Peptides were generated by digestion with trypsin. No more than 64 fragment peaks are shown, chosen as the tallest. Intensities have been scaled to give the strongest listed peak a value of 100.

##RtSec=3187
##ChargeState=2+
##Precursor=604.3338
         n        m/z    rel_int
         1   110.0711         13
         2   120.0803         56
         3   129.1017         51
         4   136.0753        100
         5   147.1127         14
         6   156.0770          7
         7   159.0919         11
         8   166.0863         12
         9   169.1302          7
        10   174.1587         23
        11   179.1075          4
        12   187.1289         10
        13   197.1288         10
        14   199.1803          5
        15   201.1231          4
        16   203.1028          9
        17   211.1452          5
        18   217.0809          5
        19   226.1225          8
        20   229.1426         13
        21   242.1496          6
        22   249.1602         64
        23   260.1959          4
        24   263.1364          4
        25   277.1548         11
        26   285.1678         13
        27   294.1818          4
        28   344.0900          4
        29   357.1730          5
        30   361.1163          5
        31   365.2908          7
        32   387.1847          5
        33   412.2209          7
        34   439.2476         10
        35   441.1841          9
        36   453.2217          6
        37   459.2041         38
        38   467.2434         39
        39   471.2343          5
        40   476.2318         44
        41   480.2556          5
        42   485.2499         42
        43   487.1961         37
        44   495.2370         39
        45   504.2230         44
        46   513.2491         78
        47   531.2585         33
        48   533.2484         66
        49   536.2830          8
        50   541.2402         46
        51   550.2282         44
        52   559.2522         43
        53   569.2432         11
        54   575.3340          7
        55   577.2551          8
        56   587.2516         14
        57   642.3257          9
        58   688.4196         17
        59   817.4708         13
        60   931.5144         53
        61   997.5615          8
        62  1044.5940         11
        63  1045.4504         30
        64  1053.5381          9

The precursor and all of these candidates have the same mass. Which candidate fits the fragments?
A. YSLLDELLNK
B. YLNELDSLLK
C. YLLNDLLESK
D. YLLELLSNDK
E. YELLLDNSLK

Best fit: B

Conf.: very high
Assignments: 147.11: y1, 260.20: y2, 575.33: y5, 688.42: y6, 817.47: y7, 931.51: y8, 1044.59: y9, 277.15: b2, 129.10: y1-H2O, 249.16: a2, 136.08: Imm-Y